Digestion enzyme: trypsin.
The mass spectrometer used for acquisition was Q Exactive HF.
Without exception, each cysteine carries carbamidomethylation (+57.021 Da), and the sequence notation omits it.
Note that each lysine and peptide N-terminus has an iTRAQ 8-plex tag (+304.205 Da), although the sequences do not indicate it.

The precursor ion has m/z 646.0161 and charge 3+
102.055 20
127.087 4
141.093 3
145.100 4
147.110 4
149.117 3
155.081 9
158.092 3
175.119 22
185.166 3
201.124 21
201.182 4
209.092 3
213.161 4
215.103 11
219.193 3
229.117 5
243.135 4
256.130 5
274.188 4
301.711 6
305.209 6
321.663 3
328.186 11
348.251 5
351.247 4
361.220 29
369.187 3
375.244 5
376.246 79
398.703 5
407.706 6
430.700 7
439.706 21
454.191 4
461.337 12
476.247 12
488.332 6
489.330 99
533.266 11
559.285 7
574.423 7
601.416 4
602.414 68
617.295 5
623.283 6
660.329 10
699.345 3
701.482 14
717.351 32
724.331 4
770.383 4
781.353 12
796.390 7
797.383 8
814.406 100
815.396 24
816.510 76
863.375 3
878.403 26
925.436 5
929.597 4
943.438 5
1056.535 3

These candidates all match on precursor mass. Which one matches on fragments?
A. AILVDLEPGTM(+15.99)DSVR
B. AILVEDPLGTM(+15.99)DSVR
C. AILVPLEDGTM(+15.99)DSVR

A.

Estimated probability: 99%
Explained peaks: 102.055 (imm(E)); 127.087 (internal PG-CO); 155.081 (internal PG); 158.092 (y1-NH3); 175.119 (y1); 185.166 (internal LV-CO); 201.124 (internal DL-CO); 213.161 (internal LV); 215.103 (internal VD); 229.117 (internal DL); 243.135 (internal LE); 256.130 (internal PGT); 274.188 (y2); 328.186 (internal LVD); 348.251 (a1); 361.220 (y3); 376.246 (b1); 407.706 (y8-CH4SO++); 430.700 (y8-H2O++); 439.706 (y8++); 461.337 (a2); 476.247 (y4); 489.330 (b2); 559.285 (y5-CH4SO); 574.423 (a3); 602.414 (b3); 623.283 (y5); 660.329 (y6-CH4SO); 701.482 (b4); 717.351 (y7-CH4SO); 724.331 (y6); 781.353 (y7); 814.406 (y8-CH4SO); 816.510 (b5); 878.403 (y8); 929.597 (b6); 1056.535 (y10-CH4SO)